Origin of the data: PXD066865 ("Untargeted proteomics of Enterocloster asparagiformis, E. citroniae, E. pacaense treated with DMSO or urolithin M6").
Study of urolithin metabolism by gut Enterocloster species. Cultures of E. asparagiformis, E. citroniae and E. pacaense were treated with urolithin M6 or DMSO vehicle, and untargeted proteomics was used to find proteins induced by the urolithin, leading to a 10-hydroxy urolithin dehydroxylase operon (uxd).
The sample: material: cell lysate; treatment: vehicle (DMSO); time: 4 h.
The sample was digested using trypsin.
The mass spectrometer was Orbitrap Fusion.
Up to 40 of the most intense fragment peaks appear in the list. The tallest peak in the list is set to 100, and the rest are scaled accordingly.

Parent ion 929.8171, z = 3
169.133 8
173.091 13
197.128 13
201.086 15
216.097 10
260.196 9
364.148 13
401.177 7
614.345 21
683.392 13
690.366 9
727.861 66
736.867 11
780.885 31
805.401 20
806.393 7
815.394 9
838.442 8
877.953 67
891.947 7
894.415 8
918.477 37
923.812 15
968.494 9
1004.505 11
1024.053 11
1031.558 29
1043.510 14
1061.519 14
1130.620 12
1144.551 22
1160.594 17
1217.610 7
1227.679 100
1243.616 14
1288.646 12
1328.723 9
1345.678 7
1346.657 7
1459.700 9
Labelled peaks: no ion series assigned
Leading candidate: no reliable match